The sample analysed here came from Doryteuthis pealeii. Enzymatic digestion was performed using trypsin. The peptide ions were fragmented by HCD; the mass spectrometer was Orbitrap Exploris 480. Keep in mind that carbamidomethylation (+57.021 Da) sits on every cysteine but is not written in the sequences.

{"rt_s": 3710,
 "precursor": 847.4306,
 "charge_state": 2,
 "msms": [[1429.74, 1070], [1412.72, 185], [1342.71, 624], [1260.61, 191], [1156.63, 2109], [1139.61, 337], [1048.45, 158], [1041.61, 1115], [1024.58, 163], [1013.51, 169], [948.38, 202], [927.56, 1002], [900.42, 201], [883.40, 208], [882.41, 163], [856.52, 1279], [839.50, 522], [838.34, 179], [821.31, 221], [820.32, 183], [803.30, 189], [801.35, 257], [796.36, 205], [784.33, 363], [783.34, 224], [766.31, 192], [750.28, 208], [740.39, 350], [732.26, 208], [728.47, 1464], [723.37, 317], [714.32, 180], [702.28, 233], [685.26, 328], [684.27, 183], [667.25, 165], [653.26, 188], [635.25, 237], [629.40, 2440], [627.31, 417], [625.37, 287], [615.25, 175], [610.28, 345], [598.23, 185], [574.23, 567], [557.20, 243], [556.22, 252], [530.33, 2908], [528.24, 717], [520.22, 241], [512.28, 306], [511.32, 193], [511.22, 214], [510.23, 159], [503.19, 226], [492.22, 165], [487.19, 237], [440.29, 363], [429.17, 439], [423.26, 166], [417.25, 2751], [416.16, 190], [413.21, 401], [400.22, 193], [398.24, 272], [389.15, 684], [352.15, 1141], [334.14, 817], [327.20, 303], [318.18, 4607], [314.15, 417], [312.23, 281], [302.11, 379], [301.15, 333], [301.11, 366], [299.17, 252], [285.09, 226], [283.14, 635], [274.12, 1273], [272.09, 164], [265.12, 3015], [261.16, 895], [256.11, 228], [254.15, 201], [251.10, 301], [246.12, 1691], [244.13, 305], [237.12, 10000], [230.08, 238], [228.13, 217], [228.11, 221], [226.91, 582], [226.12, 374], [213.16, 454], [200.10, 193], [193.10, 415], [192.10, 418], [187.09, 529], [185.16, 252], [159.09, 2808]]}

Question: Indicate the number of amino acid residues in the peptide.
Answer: Its length is 15 residues.

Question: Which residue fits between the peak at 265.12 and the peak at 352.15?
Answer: The gap comes to 87.03. The residue that fits is serine (S), residue mass 87.03.

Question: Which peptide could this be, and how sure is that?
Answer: TYSWDNAQVVLVGNK
Probability correct: 99%

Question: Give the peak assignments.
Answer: immonium W = 159.09, VL-CO internal = 185.16, AQ internal = 200.10, VL internal = 213.16, QV internal = 228.13, DN internal = 230.08, a2 = 237.12, y2-NH3 = 244.13, SW-CO internal = 246.12, YS internal = 251.10, SW-H2O internal = 256.11, y2 = 261.16, b2 = 265.12, SW internal = 274.12, AQV internal = 299.17, DNA internal = 301.11, y3-NH3 = 301.15, WD internal = 302.11, VVL internal = 312.23, NAQ internal = 314.15, y3 = 318.18, QVV internal = 327.20, b3-H2O = 334.14, b3 = 352.15, SWD internal = 389.15, AQVV internal = 398.24, y4-NH3 = 400.22, NAQV internal = 413.21, WDN internal = 416.16, y4 = 417.25, DNAQ internal = 429.17, QVVL internal = 440.29, WDNA internal = 487.19, SWDN internal = 503.19, b4-H2O = 520.22, y5 = 530.33, y6 = 629.40, b5-H2O = 635.25, b5 = 653.26, y7 = 728.47, b6-NH3 = 750.28, b7-H2O = 820.32, b7-NH3 = 821.31, b7 = 838.34, y8-NH3 = 839.50, y8 = 856.52, y9 = 927.56, b8-H2O = 948.38, y10-NH3 = 1024.58, y10 = 1041.61, y11-NH3 = 1139.61, y11 = 1156.63, y12 = 1342.71, y13-NH3 = 1412.72, y13 = 1429.74